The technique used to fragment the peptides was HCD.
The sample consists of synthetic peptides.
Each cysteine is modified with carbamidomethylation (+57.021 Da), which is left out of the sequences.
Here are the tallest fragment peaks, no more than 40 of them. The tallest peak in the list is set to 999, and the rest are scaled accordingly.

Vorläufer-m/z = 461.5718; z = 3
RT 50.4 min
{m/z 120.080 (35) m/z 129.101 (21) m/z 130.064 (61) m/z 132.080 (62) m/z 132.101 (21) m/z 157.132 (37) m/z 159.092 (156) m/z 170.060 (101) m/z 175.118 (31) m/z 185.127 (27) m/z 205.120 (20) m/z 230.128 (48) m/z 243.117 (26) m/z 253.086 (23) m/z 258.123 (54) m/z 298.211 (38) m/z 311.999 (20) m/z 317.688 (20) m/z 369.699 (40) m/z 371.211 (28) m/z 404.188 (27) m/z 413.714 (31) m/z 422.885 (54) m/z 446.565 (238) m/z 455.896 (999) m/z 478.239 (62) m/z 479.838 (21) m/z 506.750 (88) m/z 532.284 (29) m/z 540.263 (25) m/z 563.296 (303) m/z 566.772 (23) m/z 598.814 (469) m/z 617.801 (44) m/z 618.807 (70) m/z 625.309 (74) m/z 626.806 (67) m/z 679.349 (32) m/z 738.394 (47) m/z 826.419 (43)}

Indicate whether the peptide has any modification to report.
Negative.

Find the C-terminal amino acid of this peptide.
Arginine (R)

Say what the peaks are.
m/z 175.118: y1+
m/z 404.188: y3+
m/z 532.284: y4+
m/z 679.349: y5+
m/z 826.419: y6+
m/z 413.714: y6++
m/z 506.750: y7++
m/z 563.296: y8++
m/z 598.814: y9++
m/z 258.123: b2+
m/z 371.211: b3+
m/z 230.128: a2+
m/z 455.896: prec-NH3+++
m/z 157.132: int(AL-CO)
m/z 185.127: int(AL)
m/z 120.080: imm F
m/z 159.092: imm W

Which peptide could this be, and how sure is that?
WALWFFKNDR
Confidence in the match: firm

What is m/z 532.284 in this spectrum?
m/z: 532.284 | Ion: y4+ | Description: the last 4 residues (KNDR), charge 1+

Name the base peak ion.
Identity of m/z 455.896: prec-NH3+++ - the whole peptide after loss of ammonia.